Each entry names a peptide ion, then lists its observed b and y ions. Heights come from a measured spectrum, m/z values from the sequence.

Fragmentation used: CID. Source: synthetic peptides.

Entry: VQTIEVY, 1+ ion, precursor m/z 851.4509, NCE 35
329.182 30 b3+
410.192 30 y3+
442.266 70 b4+
523.276 70 y4+
571.309 260 b5+
624.324 120 y5+
670.377 999 b6+

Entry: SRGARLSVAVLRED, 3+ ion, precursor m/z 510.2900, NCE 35
244.140 40 b2+
263.087 20 y2+
264.654 90 b5++
316.174 30 y5++
351.693 130 y6++
364.712 50 b7++
372.199 30 b4+
401.227 40 y7++
414.246 70 b8++
419.188 60 y3+
444.743 180 y8++
449.764 120 b9++
499.299 579 b10++
501.285 999 y9++
528.300 30 b5+
532.273 170 y4+
555.841 140 b11++
579.336 100 y10++
614.854 50 y11++
631.341 200 y5+
633.891 200 b12++
641.384 100 b6+
643.365 549 y12++
698.413 300 b13++
702.378 300 y6+
721.415 30 y13++
728.416 10 b7+
801.446 90 y7+
888.479 60 y8+
1001.563 20 y9+

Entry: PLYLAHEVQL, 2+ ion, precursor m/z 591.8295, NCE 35
211.144 40 b2+
260.160 50 y2+
374.207 40 b3+
412.719 30 b7++
462.253 70 b8++
486.761 20 y8++
487.292 40 b4+
488.271 20 y4+
526.282 999 b9++
543.303 30 y9++
558.329 50 b5+
625.330 40 y5+
695.388 50 b6+
696.367 80 y6+
809.452 40 y7+
824.430 40 b7+
923.499 280 b8+
972.515 110 y8+
1051.557 60 b9+